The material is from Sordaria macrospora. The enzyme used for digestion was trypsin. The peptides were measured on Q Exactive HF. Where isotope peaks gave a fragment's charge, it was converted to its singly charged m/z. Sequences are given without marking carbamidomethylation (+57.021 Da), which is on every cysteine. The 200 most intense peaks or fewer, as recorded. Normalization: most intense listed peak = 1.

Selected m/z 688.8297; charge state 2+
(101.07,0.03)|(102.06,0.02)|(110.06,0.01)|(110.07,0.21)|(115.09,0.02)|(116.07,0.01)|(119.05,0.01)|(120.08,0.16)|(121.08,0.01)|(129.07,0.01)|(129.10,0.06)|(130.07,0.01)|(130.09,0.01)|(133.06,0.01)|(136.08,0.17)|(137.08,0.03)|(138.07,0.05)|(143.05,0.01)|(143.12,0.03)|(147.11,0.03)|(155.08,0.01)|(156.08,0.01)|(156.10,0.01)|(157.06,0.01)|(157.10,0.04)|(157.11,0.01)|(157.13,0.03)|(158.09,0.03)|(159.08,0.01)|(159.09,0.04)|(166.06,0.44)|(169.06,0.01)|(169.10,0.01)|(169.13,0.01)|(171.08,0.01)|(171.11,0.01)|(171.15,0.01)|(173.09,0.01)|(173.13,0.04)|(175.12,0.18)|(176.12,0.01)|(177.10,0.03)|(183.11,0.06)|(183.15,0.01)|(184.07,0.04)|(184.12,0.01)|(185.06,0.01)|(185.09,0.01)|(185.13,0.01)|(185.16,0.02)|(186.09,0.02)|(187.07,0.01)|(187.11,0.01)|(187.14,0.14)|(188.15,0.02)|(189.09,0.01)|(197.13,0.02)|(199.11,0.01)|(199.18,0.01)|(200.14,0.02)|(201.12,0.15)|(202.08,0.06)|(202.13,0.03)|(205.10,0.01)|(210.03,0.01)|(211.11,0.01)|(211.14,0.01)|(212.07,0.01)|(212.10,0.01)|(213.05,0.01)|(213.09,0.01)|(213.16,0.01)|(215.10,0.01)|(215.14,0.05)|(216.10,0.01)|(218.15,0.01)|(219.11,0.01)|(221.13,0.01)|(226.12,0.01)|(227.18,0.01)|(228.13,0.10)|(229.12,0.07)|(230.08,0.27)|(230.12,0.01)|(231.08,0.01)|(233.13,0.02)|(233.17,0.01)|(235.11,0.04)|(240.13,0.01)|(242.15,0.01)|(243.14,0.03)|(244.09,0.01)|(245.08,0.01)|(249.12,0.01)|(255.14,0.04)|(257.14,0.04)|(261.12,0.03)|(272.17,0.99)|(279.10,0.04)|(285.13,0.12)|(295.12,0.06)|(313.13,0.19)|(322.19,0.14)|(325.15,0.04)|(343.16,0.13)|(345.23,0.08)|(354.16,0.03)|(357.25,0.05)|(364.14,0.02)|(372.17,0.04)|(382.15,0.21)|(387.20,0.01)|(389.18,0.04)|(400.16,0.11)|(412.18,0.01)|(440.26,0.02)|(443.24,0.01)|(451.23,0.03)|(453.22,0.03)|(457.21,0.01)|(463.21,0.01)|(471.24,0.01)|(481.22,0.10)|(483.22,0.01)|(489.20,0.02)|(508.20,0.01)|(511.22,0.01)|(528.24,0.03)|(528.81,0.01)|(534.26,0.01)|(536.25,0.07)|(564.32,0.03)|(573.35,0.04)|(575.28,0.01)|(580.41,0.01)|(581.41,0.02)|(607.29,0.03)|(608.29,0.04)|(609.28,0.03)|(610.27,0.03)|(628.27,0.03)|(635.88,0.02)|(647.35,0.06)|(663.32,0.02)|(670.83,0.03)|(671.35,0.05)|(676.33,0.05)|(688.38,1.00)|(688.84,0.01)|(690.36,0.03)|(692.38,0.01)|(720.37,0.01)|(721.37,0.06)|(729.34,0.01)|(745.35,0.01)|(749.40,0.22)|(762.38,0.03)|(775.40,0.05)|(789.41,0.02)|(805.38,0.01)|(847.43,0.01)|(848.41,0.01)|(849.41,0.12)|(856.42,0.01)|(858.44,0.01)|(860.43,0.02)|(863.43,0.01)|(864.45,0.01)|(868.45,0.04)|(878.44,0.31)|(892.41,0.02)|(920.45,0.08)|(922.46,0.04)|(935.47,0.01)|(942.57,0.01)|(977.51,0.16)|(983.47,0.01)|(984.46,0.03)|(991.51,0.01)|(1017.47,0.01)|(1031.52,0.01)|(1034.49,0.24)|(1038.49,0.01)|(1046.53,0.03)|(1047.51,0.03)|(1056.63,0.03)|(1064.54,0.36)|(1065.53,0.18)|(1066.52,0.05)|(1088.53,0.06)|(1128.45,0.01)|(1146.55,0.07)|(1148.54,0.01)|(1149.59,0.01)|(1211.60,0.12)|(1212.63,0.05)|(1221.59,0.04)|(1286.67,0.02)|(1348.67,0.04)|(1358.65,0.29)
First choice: NDLNASDLFDPR (confidence 90%)
Modifications: none
Molecular formula: C58H89N17O22
Theoretical neutral mass: 1375.6368 Da
Error: +5.8 ppm
Intensity explained: 24%
Bond coverage: 10 of 11
Observed mass: 1375.645 Da
Identified fragments: 175.12 is y1, 272.17 is y2, 387.20 is y3, 534.26 is y4, 647.35 is y5, 762.38 is y6, 849.41 is y7, 920.45 is y8, 1034.49 is y9, 230.08 is b2, 343.16 is b3, 457.21 is b4, 528.24 is b5, 157.11 is y1-18, 158.09 is y1-17, 255.14 is y2-17, 745.35 is y6-17, 1017.47 is y9-17, 212.07 is b2-18, 213.05 is b2-17, 325.15 is b3-18, 511.22 is b5-17, 202.08 is a2, 120.08 is immonium F, 121.08 is immonium F iso1, 176.12 is y1 iso1, 231.08 is b2 iso1